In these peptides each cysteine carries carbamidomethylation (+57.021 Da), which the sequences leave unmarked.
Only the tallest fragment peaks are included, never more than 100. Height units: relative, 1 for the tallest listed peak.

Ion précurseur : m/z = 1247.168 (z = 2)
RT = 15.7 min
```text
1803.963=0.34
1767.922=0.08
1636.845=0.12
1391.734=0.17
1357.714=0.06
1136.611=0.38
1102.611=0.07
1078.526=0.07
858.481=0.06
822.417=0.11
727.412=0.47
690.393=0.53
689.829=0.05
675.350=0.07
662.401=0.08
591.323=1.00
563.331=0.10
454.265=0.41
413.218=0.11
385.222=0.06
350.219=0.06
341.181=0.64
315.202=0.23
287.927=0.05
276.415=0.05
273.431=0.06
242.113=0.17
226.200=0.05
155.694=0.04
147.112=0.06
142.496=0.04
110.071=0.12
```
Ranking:
1. (+42.01)-AQVLHVPAPFPGTPGPASPPAFPAK (0.90)
Matched intensity: 80%
Cleavages seen: 11 of 24
Measured neutral mass: 2492.321 Da
Stretches of unproven order: A1-Q2, P7-A8, P9-F10, P11-T13, P14-S18, P19-F22, P23-A24
Annotated peaks: 110.071 (immonium H), 147.112 (y1), 242.113 (b2), 315.202 (y3), 341.181 (b3), 350.219 (internal VLH), 413.218 (internal PAPF), 454.265 (b4), 563.331 (a5), 591.323 (b5), 662.401 (a6), 690.393 (b6), 727.412 (y7), 858.481 (b8), 1102.611 (b10), 1136.611 (y12), 1357.714 (b13), 1391.734 (y15)

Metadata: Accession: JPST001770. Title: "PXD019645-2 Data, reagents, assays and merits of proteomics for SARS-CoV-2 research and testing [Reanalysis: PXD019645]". The peptides result from digestion with trypsin. Instrument of acquisition: Orbitrap Fusion Lumos.